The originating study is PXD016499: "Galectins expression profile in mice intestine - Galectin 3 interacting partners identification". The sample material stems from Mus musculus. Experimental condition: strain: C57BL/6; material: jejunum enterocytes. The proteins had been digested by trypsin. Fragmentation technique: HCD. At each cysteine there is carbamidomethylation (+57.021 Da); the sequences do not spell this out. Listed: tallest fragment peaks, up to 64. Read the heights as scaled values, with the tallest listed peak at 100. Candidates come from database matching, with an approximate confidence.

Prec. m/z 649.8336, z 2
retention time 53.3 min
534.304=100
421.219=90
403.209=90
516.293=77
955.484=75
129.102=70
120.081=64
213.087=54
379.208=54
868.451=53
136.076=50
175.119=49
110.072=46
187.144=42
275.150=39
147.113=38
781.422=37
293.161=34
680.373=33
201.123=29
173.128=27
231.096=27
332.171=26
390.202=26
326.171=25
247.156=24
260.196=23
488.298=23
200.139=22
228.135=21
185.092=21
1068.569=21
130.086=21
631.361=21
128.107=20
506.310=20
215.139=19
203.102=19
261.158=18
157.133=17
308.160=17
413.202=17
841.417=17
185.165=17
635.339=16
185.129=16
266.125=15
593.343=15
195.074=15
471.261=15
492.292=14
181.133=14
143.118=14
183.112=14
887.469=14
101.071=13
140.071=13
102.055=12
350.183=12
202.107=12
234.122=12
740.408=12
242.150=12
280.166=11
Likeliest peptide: ETLSSTSTLGFR
Assignment confidence: 99%
Calculated monoisotopic mass: 1297.6514 Da; Precursor error: +1.0 ppm; Matched intensity: 30%; From protein: Inositol-trisphosphate 3-kinase C (Itpkc, Q7TS72); Residues: 537-548; Taxon: Mus musculus; Observed mass: 1297.653 Da; Order not fixed by the main ion series: E1-T2, G10-F11
Annotated peaks: 102.055 is a1, 120.081 is immonium F, 175.119 is y1, 203.102 is a2, 213.087 is b2-H2O, 231.096 is b2, 326.171 is b3-H2O, 379.208 is y3, 413.202 is b4-H2O, 492.292 is y4, 593.343 is y5, 680.373 is y6, 781.422 is y7, 868.451 is y8, 955.484 is y9, 1068.569 is y10